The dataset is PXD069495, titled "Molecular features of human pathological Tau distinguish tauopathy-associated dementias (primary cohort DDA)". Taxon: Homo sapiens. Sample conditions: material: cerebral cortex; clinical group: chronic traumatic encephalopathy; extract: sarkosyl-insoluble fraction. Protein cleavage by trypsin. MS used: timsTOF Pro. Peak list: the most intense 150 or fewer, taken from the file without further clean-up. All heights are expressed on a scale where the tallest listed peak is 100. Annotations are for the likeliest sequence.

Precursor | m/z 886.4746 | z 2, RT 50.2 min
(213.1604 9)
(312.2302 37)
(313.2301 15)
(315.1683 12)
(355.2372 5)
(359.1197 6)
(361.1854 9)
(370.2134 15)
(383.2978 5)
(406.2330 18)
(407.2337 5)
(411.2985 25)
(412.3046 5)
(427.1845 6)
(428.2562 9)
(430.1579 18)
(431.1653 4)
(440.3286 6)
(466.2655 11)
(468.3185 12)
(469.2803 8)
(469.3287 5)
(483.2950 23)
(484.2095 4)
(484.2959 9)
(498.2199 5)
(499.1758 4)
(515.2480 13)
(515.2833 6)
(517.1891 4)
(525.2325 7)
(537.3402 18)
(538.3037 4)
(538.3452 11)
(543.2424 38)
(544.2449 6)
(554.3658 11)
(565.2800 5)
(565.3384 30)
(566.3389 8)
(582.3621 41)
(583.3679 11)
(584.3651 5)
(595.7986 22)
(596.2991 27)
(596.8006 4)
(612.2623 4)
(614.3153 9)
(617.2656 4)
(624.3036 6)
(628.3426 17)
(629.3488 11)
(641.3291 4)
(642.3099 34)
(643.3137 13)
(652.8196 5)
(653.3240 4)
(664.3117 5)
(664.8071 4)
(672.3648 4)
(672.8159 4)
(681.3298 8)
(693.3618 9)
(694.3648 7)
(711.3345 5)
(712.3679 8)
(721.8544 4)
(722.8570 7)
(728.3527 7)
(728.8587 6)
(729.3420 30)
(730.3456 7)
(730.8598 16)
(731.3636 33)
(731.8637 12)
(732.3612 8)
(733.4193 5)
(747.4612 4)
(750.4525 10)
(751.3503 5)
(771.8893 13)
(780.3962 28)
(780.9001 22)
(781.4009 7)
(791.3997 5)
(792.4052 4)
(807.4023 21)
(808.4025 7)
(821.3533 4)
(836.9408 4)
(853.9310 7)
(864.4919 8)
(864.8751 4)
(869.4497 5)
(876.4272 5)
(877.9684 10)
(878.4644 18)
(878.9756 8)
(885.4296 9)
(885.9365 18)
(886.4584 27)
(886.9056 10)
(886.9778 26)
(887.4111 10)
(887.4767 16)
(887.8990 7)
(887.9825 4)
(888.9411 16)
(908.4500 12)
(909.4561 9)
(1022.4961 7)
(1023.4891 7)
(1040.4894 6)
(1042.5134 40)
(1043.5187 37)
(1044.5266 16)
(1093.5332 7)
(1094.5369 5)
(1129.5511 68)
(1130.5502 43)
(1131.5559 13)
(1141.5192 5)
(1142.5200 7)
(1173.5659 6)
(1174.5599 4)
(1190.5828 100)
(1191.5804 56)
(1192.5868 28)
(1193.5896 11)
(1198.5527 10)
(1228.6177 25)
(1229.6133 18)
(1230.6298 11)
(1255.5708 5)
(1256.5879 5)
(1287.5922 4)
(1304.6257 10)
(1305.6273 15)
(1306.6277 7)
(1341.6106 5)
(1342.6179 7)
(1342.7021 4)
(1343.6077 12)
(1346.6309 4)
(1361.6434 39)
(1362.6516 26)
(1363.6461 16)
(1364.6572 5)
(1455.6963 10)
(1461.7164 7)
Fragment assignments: y11 = 1190.5828; y11 iso1 = 1191.5804; b6 = 582.3621; y13 = 1361.6434; b3 = 312.2302; b6-NH3 = 565.3384; y11 iso2 = 1192.5868; y15^2+ = 780.3962; y11^2+ iso1 = 596.2991; y13 iso1 = 1362.6516; b4 = 411.2985; y15^2+ iso1 = 780.9001; y11^2+ = 595.7986; y7 = 807.4023; precursor-NH3^2+ iso1 = 878.4644; y4 = 406.2330; y14^2+ = 730.8598; y13 iso2 = 1363.6461; b3 iso1 = 313.2301; y12 iso1 = 1305.6273; y15-NH3^2+ = 771.8893; y8 = 908.4500; b5 = 468.3185; a6 = 554.3658; b6 iso1 = 583.3679; y11 iso3 = 1193.5896; b8 = 750.4525; precursor-NH3^2+ = 877.9684; y12 = 1304.6257; y8 iso1 = 909.4561; y6 = 693.3618; b2 = 213.1604; b6-NH3 iso1 = 566.3389; b9 = 864.4919; y13^2+ = 681.3298; y10 = 1093.5332; y6 iso1 = 694.3648; y9 = 1022.4961; y7 iso1 = 808.4025; y15^2+ iso2 = 781.4009; y12 iso2 = 1306.6277; y11-NH3 = 1173.5659; y10 iso1 = 1094.5369; b8-NH3 = 733.4193; y4 iso1 = 407.2337; b4 iso1 = 412.3046; y13 iso3 = 1364.6572; y12^2+ = 652.8196; y11-NH3 iso1 = 1174.5599; y16^2+ = 836.9408; y11^2+ iso2 = 596.8006; y14-H2O^2+ = 721.8544; y13-NH3^2+ = 672.8159; y12^2+ iso1 = 653.3240; y12-NH3 = 1287.5922
Putative peptide: VIVVGNPANTNC[Propionamide]LTASK
Probability: 0.99
PTMs: propionamide on C12; Formula: C75H130N22O25S; Precursor error: +2.7 ppm; Explained intensity: 44%; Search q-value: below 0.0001; Protein match: Malate dehydrogenase, cytoplasmic (MDH1, P40925); Neutral mass: 1770.935 Da